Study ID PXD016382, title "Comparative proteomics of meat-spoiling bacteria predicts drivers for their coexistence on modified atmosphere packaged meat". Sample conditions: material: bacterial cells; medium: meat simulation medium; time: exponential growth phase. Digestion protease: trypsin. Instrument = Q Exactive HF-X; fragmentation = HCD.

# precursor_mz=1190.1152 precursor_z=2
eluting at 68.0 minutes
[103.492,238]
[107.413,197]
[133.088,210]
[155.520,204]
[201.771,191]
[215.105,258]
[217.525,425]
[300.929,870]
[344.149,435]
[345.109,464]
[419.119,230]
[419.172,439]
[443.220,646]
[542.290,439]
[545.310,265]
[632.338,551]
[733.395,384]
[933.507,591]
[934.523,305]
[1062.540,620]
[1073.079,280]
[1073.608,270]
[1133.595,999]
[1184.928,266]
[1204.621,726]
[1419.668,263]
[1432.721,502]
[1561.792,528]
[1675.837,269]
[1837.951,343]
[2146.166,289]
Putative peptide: DVEVVYLEDLAAESLTSQELR
Confidence: 99%
Modified residues: none; Calculated mass: 2378.1853 Da; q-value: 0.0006; Taxon: Carnobacterium divergens; Neutral mass: 2378.216 Da; Specificity: one end was not made by the enzyme
Interpreted peaks:
215.105: b2
344.149: b3
443.220: b4
542.290: b5
545.310: y4
632.338: y5
733.395: y6
933.507: y8
1062.540: y9
1133.595: y10
1204.621: y11
1432.721: y13
1561.792: y14
1837.951: y16